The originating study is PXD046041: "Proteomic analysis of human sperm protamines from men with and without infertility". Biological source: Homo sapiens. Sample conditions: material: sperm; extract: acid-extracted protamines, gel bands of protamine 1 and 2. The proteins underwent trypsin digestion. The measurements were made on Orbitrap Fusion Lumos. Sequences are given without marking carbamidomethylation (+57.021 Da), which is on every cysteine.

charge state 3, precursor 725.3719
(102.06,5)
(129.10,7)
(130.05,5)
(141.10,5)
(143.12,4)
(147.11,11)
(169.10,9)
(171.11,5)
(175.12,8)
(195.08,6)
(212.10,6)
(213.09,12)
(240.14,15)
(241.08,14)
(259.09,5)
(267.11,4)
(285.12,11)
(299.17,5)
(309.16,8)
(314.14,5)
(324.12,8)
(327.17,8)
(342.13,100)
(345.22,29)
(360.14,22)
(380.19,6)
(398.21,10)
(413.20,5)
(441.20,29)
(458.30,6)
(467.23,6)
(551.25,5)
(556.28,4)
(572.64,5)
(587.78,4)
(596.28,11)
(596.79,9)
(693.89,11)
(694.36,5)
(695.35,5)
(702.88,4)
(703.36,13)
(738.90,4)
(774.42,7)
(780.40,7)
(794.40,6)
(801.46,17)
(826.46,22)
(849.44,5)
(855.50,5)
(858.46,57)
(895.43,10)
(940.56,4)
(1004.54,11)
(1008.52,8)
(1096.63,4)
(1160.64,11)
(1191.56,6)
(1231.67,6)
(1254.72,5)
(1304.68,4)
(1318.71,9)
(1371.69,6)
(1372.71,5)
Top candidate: (ac)-SETVPAASASAGVAAM(ox)EKLPTK - 0.99
Calculated monoisotopic mass: 2173.0936 Da | Precursor error: +0.1 ppm | Share of listed intensity explained: 65% | Bonds covered: 13 of 21 | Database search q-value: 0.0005 | Source protein: Histone H1t (H1-6, P22492) | Location: 2-23 | Order taken from the database: P5-A6, S8-A9, G12-V13, A14-K18, P20-T21
Peaks accounted for: 147.11 y1, 345.22 y3, 458.30 y4, 1004.54 y9, 1160.64 y11, 1231.67 y12, 1318.71 y13, 738.90 y15++, 774.42 y16++, 858.46 y18++, 130.05 b1, 259.09 b2, 360.14 b3, 129.10 y1-H2O, 1096.63 y11-CH4SO, 1372.71 y14-NH3, 826.46 y18-CH4SO++, 849.44 y18-H2O++, 241.08 b2-H2O, 342.13 b3-H2O, 441.20 b4-H2O, 102.06 a1, 141.10 int. PA-CO, 143.12 int. VA-CO, 169.10 int. PA, 171.11 int. VA, 240.14 int. PAA, 299.17 int. AGVA, 327.17 int. PAAS, 398.21 int. PAASA